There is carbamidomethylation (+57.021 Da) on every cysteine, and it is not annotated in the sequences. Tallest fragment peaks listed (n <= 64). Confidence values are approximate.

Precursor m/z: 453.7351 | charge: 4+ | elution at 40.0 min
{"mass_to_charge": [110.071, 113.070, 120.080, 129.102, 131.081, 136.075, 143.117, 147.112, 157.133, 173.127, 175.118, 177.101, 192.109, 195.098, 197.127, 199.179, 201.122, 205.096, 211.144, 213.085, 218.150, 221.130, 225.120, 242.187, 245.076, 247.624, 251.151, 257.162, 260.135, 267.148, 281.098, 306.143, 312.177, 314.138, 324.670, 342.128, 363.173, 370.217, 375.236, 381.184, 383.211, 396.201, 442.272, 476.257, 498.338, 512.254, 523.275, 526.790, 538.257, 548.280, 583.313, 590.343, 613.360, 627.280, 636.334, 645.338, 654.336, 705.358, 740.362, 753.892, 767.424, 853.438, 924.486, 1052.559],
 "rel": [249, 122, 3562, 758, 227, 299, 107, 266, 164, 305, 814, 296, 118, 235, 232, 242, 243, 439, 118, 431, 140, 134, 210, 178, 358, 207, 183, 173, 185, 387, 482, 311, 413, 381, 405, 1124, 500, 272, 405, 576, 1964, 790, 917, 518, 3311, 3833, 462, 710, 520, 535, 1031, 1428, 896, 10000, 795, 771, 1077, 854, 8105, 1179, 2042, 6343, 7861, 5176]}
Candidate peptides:
* FGTPDELKALIDEAHR 99%
PTMs: none
Formula: C80H126N22O26
Monoisotopic mass: 1810.9214 Da
Precursor error: -5.5 ppm
Cleavages seen: 12 of 15
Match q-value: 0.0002
Source protein: 1,4-alpha-glucan branching enzyme (PPAR00522_LOCUS14959, A0A7S0YKA0)
Precursor neutral mass: 1810.911 Da
Peak identities:
627.280,y5
740.362,y6
924.486,y8
853.438,y7
512.254,y4
120.080,imm F
383.211,y3
753.892,y13 2+
342.128,internal PDE
654.336,internal PDELKA
705.358,y12 2+
175.118,y1
526.790,y9 2+
205.096,b2
213.085,internal PD
312.177,y2
314.138,y5 2+
245.076,internal DE
306.143,b3
177.101,a2
110.071,imm H
247.624,y4-H2O 2+
192.109,y3 2+

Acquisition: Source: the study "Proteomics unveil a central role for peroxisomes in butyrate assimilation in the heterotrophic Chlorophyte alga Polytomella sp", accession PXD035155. The sample comes from Polytomella sp. SAG 198.80. Recorded for this sample: strain: SAG 198.80; material: cells; medium: HAP medium with acetate (1 gC/L); time: exponential growth phase. The peptides result from digestion with trypsin. Instrument for these spectra: Q Exactive HF.